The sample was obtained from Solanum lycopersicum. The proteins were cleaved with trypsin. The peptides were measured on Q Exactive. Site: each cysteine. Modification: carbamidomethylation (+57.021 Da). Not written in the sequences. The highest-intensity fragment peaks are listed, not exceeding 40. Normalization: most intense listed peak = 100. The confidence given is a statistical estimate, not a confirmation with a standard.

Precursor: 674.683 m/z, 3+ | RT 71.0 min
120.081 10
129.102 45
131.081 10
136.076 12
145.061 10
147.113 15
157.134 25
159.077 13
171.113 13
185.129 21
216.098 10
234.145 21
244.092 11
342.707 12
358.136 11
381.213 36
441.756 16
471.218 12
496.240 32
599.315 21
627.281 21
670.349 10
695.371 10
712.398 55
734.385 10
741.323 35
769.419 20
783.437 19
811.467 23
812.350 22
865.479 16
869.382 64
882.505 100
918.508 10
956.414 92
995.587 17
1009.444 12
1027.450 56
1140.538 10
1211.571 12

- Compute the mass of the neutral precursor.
  Applying (m/z − 1.00728) × 3 yields 2021.027 Da.

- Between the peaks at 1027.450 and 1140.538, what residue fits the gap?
  gap=113.088; residue=leucine or isoleucine (L/I); residue mass=113.084

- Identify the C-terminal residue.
  K, that is, lysine.

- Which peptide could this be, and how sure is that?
  IKNENIVAIASGANMDFSK
Estimated probability: 0.99
Runners-up: -

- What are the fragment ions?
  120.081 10 immonium F
129.102 45 y1-H2O
131.081 10 int(AS-CO)
136.076 12 unassigned
145.061 10 int(SG)
147.113 15 y1
157.134 25 int(AI-CO)
159.077 13 int(AS)
171.113 13 int(VA)
185.129 21 int(AI)
216.098 10 int(ASG)
234.145 21 y2
244.092 11 int(NE)
342.707 12 unassigned
358.136 11 int(NEN)
381.213 36 y3
441.756 16 b8 2+
471.218 12 int(NENI)
496.240 32 y4
599.315 21 b5
627.281 21 y5
670.349 10 unassigned
695.371 10 b6-NH3
712.398 55 b6
734.385 10 unassigned
741.323 35 y6
769.419 20 unassigned
783.437 19 unassigned
811.467 23 b7
812.350 22 unassigned
865.479 16 b8-NH3
869.382 64 y8
882.505 100 b8
918.508 10 unassigned
956.414 92 y9
995.587 17 b9
1009.444 12 y10-H2O
1027.450 56 y10
1140.538 10 y11
1211.571 12 y12

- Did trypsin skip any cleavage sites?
  The enzyme failed to cut after K2, giving a count of 1.